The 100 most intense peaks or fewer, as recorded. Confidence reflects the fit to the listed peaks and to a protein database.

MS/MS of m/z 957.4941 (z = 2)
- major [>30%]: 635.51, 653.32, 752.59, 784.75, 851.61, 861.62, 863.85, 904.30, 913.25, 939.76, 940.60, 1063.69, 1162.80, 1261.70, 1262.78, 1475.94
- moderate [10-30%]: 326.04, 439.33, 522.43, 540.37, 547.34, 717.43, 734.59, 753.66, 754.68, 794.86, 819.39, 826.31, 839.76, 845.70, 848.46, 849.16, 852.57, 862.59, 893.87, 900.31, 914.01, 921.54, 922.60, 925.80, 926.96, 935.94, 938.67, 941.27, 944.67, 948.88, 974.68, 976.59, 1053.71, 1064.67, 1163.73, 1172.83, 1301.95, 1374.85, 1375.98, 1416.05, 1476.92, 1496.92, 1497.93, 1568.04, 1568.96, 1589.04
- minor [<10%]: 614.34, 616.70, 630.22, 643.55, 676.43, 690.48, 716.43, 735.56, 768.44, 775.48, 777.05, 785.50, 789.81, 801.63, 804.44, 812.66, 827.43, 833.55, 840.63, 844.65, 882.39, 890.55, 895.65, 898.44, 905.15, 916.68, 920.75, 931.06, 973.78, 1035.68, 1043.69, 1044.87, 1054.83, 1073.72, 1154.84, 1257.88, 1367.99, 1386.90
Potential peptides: {"TSHITIVVSDGKEEAKEA": "confident, 99%"}
Monoisotopic mass: 1912.9742 Da
Precursor error: -0.3 ppm
Intensity explained: 60%
Bonds covered: 15 of 17
From protein: Large ribosomal subunit protein uL22 (rplV, A6QJ87)
Position in protein: 100-117
Species: Staphylococcus aureus
Fragment ions:
- 439.33: b4
- 522.43: b5-H2O
- 540.37: b5
- 547.34: y5
- 635.51: b6-H2O
- 653.32: b6
- 676.43: y6
- 734.59: b7-H2O
- 735.56: b7-H2O M+1
- 752.59: b7
- 753.66: b7 M+1
- 784.75: b15++
- 804.44: y7
- 833.55: b8-H2O
- 844.65: y8-NH3
- 851.61: b8
- 852.57: b8 M+1
- 861.62: y8
- 862.59: y8 M+1
- 863.85: y16++
- 913.25: b17++
- 920.75: b9-H2O
- 938.67: b9
- 948.88: prec-H2O++
- 976.59: y9
- 1035.68: b10-H2O
- 1053.71: b10
- 1054.83: b10 M+1
- 1063.69: y10
- 1064.67: y10 M+1
- 1162.80: y11
- 1163.73: y11 M+1
- 1261.70: y12
- 1262.78: y12 M+1
- 1367.99: b13
- 1374.85: y13
- 1375.98: y13 M+1
- 1475.94: y14
- 1476.92: y14 M+1
- 1496.92: b14
- 1497.93: b14 M+1
- 1568.04: b15
- 1568.96: b15 M+1
- 1589.04: y15

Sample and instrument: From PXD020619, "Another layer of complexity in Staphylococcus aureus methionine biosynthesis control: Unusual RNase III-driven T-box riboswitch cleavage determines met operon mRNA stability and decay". The sample analysed here came from Staphylococcus aureus subsp. aureus str. Newman. The digestion used trypsin. Peptide fragmentation: CID. Expect fragment mass errors of up to 0.5 m/z.